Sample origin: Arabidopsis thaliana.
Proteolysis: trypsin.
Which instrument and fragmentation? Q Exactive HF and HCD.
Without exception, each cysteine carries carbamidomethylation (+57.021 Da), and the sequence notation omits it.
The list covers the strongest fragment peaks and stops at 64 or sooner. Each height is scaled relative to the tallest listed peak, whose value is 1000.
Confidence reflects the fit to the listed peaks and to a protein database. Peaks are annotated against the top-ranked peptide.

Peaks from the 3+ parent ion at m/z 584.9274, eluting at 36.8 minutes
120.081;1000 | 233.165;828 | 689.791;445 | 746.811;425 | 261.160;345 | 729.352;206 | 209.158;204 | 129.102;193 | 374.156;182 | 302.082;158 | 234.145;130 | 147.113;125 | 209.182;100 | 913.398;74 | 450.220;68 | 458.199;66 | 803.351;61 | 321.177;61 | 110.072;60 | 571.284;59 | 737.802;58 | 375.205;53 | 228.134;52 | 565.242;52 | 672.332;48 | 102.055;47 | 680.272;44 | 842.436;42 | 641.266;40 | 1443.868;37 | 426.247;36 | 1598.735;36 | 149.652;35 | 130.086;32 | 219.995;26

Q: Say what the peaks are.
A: 147.113 = y1 +K; 234.145 = y2 +S; 321.177 = y3 +S; 450.220 = y4 +E; 565.242 = y5 +D; 680.272 = y6 +D; 641.266 = y11²⁺; 689.791 = y12²⁺ +P; 746.811 = y13²⁺ +N; 803.351 = y14²⁺ +L; 261.160 = b2 +FL; 375.205 = b3 +N; 129.102 = y1-H2O; 130.086 = y1-NH3; 737.802 = y13-H2O²⁺; 233.165 = a2; 228.134 = internal LN; 102.055 = immonium E; 120.081 = immonium F

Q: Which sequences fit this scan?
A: FLNPTNRDDDDESSK
Estimated confidence: 0.99